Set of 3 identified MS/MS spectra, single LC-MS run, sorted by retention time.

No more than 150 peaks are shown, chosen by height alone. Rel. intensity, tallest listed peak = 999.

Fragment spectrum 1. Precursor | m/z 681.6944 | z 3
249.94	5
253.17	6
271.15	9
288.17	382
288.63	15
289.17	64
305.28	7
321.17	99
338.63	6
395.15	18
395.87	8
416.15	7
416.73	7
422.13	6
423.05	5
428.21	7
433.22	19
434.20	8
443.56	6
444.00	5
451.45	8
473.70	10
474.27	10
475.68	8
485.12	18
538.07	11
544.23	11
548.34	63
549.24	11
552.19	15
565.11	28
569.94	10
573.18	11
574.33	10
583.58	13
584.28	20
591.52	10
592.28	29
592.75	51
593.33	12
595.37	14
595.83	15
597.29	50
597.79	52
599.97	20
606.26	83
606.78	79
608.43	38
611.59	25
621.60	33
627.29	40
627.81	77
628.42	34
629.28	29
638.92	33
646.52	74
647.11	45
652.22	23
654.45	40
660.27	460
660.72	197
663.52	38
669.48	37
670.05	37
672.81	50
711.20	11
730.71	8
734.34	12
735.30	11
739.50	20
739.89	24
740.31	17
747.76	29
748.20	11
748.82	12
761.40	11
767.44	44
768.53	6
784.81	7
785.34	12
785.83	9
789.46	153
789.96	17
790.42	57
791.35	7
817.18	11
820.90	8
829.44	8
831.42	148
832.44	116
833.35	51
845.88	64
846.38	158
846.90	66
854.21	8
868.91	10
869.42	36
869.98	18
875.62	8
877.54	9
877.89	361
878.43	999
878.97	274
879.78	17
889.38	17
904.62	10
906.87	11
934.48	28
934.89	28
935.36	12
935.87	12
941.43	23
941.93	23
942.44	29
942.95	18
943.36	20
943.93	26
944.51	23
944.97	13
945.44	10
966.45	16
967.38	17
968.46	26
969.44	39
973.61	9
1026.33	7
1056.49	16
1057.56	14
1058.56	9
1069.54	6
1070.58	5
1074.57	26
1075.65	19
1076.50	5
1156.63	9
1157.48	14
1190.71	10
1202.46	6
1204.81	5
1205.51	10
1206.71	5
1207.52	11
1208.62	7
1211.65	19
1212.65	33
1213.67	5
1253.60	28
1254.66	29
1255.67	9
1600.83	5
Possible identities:
* (+304.21)-QDQLPSTHPIM(+15.99)ADIR as its M+1 isotope [very high]
What each peak is: y2 = 288.17, b2 = 548.34, b2 M+1 = 549.24, b8^2+ = 606.26, y11^2+ = 627.29, b4 = 789.46, y7 = 831.42, b13^2+ = 878.43, b14^2+ = 934.48, y8 = 968.46, b7 = 1074.57, b7 M+1 = 1075.65, y11 = 1253.60

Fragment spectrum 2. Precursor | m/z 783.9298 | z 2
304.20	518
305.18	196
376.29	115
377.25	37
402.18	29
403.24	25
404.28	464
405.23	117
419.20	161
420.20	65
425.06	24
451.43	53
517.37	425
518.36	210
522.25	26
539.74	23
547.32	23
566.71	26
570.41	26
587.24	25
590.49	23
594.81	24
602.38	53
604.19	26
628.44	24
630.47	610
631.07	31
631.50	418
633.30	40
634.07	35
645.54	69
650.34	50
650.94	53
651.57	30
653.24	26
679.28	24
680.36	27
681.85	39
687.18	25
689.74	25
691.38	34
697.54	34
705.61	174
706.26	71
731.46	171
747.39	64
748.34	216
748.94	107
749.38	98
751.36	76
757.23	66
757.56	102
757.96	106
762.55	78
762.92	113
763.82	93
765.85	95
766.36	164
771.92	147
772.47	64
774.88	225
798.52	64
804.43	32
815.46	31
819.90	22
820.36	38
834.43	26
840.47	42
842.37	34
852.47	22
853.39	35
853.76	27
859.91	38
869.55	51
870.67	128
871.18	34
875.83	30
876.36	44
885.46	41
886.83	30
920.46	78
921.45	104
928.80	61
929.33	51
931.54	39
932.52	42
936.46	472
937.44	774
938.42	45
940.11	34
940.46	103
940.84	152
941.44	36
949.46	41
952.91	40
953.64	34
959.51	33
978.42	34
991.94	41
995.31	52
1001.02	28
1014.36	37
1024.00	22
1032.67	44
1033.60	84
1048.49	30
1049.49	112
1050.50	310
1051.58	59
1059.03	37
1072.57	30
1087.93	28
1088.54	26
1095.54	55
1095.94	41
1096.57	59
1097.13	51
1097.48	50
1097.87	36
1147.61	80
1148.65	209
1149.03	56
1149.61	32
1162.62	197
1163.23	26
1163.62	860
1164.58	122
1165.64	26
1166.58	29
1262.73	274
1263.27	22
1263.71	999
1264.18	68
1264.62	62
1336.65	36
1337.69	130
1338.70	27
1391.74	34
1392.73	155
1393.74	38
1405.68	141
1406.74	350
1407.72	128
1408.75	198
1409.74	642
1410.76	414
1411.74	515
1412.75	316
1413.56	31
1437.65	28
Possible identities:
* (+304.21)-VLLPAAYDDER as its M+1 isotope [very high]
What each peak is: y2 = 304.20, a1 = 376.29, y3-NH3 = 402.18, b1 = 404.28, b1 M+1 = 405.23, y3 = 419.20, b2 = 517.37, b3 = 630.47, y5-H2O = 679.28, y6-NH3 = 751.36, b5 = 798.52, b6 = 869.55, y8 = 936.46, b7 = 1032.67, y9 = 1049.49, b8 = 1147.61, y10 = 1162.62, b9 = 1262.73, b10 = 1391.74

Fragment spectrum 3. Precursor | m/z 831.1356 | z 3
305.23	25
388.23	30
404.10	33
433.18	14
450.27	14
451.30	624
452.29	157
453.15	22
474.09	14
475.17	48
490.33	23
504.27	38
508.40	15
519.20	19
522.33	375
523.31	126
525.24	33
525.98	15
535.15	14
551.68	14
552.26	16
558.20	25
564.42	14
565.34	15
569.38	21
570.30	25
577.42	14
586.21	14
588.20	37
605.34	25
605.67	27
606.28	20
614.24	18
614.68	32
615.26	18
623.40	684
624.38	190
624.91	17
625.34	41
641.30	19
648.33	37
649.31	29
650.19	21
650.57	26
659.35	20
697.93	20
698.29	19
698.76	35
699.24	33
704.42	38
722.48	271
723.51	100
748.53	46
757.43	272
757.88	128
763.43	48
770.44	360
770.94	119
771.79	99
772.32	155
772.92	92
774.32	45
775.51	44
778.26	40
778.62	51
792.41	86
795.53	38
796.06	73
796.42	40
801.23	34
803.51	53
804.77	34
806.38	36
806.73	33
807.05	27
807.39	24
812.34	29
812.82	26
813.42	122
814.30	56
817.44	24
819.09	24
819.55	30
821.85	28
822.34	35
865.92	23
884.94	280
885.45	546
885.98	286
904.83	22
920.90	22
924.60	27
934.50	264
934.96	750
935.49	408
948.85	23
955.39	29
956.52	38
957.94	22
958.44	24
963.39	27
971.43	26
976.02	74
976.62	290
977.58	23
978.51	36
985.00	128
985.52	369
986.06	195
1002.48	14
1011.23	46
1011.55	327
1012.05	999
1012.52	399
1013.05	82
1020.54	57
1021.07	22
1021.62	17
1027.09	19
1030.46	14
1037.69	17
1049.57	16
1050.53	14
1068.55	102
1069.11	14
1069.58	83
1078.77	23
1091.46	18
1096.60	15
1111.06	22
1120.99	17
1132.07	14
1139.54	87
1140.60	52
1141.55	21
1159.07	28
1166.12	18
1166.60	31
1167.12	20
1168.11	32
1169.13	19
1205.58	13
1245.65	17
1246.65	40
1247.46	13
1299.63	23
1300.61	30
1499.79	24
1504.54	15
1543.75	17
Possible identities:
* (+304.21)-FGPSVYIAC(+57.02)QDLLVTAK(+304.21) as its M+1 isotope [high]
What each peak is: y1 = 451.30, y2 = 522.33, y2 M+1 = 523.31, b8^2+ = 570.30, y3 = 623.40, y3 M+1 = 624.38, y4-H2O = 704.42, y4 = 722.48, y4 M+1 = 723.51, b11^2+ = 772.32, b5 = 792.41, b13^2+ = 885.45, b14^2+ = 934.96, b15^2+ = 985.52, b7 = 1068.55, b8 = 1139.54, b8 M+1 = 1140.60, b9 = 1299.63

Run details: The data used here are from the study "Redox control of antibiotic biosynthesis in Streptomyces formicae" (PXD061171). Derived from Streptomyces formicae. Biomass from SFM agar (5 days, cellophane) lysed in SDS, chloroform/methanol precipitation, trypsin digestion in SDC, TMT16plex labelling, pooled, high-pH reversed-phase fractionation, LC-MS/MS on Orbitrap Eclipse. Sample conditions: material: whole-cell biomass; medium: SFM agar; time: 5 days growth. Enzymatic digestion was performed using trypsin. The spectra come from Orbitrap Eclipse, and fragmentation was by CID. MS2 resolution: low (0.5 m/z tolerance).